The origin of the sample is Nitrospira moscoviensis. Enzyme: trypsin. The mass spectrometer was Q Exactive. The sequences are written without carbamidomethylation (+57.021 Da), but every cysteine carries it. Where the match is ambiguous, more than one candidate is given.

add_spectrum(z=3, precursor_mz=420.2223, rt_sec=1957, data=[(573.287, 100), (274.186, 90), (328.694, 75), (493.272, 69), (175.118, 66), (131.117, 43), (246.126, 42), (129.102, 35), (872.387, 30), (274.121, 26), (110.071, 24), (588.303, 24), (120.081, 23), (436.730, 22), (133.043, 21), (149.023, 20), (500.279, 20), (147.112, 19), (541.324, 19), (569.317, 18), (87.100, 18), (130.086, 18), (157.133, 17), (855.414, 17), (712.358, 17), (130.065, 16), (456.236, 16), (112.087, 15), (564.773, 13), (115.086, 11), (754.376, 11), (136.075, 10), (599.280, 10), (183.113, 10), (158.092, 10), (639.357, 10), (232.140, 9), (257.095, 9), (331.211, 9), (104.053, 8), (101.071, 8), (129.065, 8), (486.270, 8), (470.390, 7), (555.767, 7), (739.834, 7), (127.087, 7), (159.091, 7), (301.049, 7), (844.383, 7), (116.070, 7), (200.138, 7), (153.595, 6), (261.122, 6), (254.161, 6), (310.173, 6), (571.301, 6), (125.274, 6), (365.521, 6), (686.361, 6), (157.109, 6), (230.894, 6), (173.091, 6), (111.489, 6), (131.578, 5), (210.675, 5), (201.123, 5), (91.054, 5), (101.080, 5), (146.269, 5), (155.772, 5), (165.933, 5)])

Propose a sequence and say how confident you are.
ICLTDRPEVR
Probability correct: 0.99

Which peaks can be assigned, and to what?
112.087 [imm. R-NH3], 133.043 [imm. C(cam)], 157.109 [y1-H2O], 158.092 [y1-NH3], 175.118 [y1], 246.126 [a2], 254.161 [internal RP], 274.121 [b2], 274.186 [y2], 328.694 [y5 2+], 436.730 [y7 2+], 493.272 [y8 2+], 500.279 [y4], 564.773 [y9-NH3 2+], 573.287 [y9 2+], 639.357 [y5-NH3], 754.376 [y6-NH3]